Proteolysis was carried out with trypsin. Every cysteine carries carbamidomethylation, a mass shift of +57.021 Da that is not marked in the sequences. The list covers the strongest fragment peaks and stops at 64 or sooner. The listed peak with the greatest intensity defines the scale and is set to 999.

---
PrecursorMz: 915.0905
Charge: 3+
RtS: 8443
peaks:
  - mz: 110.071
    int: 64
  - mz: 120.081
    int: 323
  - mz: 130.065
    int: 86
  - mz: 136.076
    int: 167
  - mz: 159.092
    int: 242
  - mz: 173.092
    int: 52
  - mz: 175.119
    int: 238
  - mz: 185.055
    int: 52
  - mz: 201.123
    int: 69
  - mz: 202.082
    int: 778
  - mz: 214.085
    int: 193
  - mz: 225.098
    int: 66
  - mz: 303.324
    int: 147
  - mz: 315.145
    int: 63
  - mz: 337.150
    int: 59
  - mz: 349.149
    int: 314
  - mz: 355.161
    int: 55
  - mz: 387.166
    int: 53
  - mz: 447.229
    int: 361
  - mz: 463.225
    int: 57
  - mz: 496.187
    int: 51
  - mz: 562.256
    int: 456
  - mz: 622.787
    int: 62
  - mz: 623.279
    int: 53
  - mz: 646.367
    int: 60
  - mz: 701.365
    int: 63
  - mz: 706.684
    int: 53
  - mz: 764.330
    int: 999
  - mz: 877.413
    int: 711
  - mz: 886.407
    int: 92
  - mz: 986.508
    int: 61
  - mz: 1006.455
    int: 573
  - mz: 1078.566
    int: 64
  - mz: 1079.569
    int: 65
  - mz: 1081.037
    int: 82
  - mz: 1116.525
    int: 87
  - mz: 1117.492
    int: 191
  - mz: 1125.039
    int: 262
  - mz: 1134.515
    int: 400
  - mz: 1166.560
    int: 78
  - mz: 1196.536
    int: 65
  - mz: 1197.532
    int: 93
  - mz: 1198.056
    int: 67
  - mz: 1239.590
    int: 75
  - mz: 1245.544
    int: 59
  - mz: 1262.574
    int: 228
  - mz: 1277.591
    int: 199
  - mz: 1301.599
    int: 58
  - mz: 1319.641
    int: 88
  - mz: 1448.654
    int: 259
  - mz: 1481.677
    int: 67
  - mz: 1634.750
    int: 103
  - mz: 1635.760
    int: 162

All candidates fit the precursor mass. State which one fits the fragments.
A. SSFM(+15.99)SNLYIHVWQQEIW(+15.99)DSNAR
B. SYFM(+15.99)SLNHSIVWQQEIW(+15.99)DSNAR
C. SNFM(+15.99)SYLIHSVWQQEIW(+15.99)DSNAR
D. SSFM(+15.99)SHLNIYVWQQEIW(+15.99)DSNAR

C (SNFM(+15.99)SYLIHSVWQQEIW(+15.99)DSNAR). The b and y ion matches total 11 for A, 11 for B, 17 for C and 11 for D.

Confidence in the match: good
Labelled peaks: 110.071 = immonium H, 120.081 = immonium F, 136.076 = immonium Y, 159.092 = immonium W, 175.119 = y1, 185.055 = b2-NH3, 202.082 = b2, 225.098 = int. HS, 315.145 = int. WQ, 349.149 = b3, 447.229 = y4, 496.187 = b4, 562.256 = y5, 622.787 = y10-H2O++, 623.279 = y10-NH3++, 764.330 = y6, 877.413 = y7, 886.407 = y14++, 1006.455 = y8, 1117.492 = y9-NH3, 1134.515 = y9, 1196.536 = b10, 1197.532 = b10 13C, 1198.056 = y19++, 1245.544 = y10-NH3, 1262.574 = y10, 1277.591 = b11-H2O, 1448.654 = y11, 1481.677 = b12, 1634.750 = y13, 1635.760 = y13 13C